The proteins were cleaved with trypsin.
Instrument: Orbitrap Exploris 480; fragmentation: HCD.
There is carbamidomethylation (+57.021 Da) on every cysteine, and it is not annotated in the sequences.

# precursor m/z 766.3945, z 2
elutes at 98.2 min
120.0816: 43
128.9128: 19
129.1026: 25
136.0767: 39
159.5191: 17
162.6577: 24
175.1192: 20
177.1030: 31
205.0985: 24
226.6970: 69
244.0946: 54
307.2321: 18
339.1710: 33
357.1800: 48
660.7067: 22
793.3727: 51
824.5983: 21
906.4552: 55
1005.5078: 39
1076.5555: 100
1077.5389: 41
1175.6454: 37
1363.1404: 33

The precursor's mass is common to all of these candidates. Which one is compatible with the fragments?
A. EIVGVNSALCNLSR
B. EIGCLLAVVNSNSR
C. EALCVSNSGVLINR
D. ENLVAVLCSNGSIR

Candidate D, ENLVAVLCSNGSIR. Compare the matched b and y ions: 1 for A, 1 for B, 1 for C and 7 for D.

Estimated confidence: 90%
Peak annotations:
m/z 1076.5555: y10
m/z 906.4552: y8
m/z 244.0946: b2
m/z 793.3727: y7
m/z 357.1800: b3
m/z 1005.5078: y9
m/z 1175.6454: y11
m/z 339.1710: b3-H2O
m/z 175.1192: y1